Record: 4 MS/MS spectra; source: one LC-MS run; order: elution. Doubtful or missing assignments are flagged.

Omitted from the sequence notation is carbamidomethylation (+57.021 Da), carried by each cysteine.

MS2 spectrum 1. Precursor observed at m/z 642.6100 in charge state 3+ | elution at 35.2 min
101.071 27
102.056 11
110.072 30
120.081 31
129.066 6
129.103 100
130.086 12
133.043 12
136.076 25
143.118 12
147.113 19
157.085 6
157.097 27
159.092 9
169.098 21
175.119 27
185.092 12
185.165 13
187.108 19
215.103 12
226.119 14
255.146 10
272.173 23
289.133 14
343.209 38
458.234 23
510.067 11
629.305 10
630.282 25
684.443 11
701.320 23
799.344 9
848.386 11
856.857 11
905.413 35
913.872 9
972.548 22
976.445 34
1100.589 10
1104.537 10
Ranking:
1. VDN[+0.9840]GSGMCKAGFAGDDAPR (high, 99%)
Molecular formula: C77H120N24O30S2; Cleavages seen: 12 of 18
Labelled peaks:
343.209 y3
905.413 y9
976.445 y10
120.081 imm F
175.119 y1
101.071 internal AG-CO
630.282 y6
701.320 y7
458.234 y4
272.173 y2
169.098 internal AP
187.108 a2
289.133 internal CK
133.043 imm C(cam)
215.103 b2
848.386 y8
1104.537 y11
255.146 y2-NH3
913.872 y18^2
129.066 internal AG

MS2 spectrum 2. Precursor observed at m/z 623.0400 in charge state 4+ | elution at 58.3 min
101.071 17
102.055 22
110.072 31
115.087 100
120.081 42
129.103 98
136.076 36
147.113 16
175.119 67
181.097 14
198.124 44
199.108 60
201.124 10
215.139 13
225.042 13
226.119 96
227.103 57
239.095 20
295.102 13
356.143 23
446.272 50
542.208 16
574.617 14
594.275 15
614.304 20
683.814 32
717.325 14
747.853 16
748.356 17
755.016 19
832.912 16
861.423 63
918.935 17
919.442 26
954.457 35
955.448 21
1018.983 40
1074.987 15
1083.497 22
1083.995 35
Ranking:
1. PQ[+0.9840]PEEADGGLKSWRESCDSALR (fairly high, 85%)
2. PQPEEADGGLKSWRESCDSALR picked at isotope +1 (very low, 10%)
Either deamidation, or the instrument picked a heavier isotope.
Molecular formula: C103H161N31O39S; Cleavages seen: 11 of 21
Labelled peaks under the best match:
175.119 y1
861.423 y15^2
199.108 a2
227.103 b2
446.272 y4
1018.983 y18^2
1083.995 y19^2+i
954.457 y17^2
683.814 y11^2
919.442 y16^2+i
356.143 internal Q[+0.9840]PE
102.055 imm E
1083.497 y19^2
755.016 y20^3
748.356 y12^2+i
918.935 y16^2
832.912 y14^2
542.208 internal PEEAD
747.853 y12^2
1074.987 y19-NH3^2
574.617 y15^3

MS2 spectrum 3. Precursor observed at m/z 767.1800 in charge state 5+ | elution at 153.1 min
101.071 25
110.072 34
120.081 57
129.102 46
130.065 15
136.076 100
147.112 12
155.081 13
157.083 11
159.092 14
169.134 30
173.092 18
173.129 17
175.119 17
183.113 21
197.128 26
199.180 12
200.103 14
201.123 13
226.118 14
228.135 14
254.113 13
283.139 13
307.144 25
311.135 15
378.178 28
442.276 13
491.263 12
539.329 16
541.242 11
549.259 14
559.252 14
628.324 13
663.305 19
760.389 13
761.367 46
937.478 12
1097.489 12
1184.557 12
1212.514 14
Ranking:
1. EAAGFTAQVIILN[+0.9840]HPGQISAGYAPVLDCHTAHIACK (very low, 35%)
2. EAAGFTAQ[+0.9840]VIILNHPGQISAGYAPVLDCHTAHIACK (very low, 25%)
3. EAAGFTAQVIILNHPGQ[+0.9840]ISAGYAPVLDCHTAHIACK (very low, 20%)
4. EAAGFTAQVIILNHPGQISAGYAPVLDCHTAHIACK picked at isotope +1 (very low, 10%)
Labelled peaks under the best match:
136.076 imm Y
120.081 imm F
761.367 y13^2
129.102 y1-H2O
110.072 imm H
169.134 internal PV-CO
378.178 y3
197.128 internal PV
307.144 y2
101.071 imm Q
183.113 internal IS-H2O
663.305 y11^2
173.092 a2
173.129 internal IS-CO
311.135 b4-H2O
559.252 b6-H2O
200.103 internal AQ
228.135 internal QV
1212.514 y10
549.259 y9^2
283.139 internal PGQ
201.123 internal IS
155.081 internal PG
628.324 y5
254.113 b3-H2O
147.112 y1
937.478 y8
491.263 y4
1097.489 y9

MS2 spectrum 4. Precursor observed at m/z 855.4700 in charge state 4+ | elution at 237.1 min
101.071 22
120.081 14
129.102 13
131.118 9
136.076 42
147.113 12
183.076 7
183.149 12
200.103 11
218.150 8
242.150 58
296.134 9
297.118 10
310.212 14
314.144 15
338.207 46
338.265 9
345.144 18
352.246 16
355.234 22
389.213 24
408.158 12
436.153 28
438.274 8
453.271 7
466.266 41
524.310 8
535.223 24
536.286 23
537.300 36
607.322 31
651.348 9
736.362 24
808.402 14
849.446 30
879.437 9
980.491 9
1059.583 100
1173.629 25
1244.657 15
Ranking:
1. [+42.0106]-ISRVSGGGTKVQHVKDIILQSNPLLEAFGNAK (fairly high, 90%)
Molecular formula: C151H252N44O46; Cleavages seen: 9 of 31
Labelled peaks:
1059.583 y10
607.322 y6
849.446 y8
1173.629 y11
736.362 y7
389.213 y4
536.286 y5
101.071 imm Q
355.234 internal ILQ
120.081 imm F
129.102 y1-H2O
147.113 y1
524.310 internal PLLEA
438.274 internal NPLL
218.150 y2
453.271 internal PLLE

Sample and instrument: Sample: Homo sapiens. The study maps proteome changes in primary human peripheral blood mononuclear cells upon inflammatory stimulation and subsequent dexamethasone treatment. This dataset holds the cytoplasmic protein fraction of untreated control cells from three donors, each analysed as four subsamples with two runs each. Recorded for this sample: material: peripheral blood mononuclear cells; treatment: untreated control; extract: cytoplasmic proteins; method: LC-MS/MS, Q Exactive. Peptides were fragmented with HCD.